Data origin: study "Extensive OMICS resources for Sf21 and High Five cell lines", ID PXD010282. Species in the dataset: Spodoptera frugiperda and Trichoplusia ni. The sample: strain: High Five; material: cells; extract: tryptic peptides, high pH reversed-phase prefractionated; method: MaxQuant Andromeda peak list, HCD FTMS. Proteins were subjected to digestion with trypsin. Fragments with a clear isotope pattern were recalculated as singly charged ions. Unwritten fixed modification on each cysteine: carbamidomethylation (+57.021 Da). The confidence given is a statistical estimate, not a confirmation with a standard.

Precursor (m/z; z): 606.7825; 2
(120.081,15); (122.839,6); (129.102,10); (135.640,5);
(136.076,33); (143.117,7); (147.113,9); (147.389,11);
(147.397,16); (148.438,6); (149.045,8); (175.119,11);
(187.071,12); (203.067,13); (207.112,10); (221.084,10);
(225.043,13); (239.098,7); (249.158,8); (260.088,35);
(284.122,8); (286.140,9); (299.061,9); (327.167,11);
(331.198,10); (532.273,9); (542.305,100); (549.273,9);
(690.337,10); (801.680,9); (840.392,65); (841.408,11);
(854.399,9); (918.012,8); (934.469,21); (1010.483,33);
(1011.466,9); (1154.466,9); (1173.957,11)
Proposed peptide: SDGLYQSMSPK
Estimated confidence: 99%
Modifications: none | Error: +1.0 ppm | Bonds covered: 6 of 10 | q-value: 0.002 | From protein: Uncharacterized protein LOC113505866 isoform X1 (LOC113505866, A0A7E5WWH8) | Protein positions: 650-660 | Protein's organism: Trichoplusia ni | Observed mass: 1211.550 Da
Interpreted peaks:
  147.113 y1 +K
  331.198 y3 +SP
  549.273 y5 +SM
  840.392 y7 +YQ
  203.067 b2 +SD
  260.088 b3 +G
  129.102 y1-H2O
  286.140 int(DGL)
  136.076 imm. Y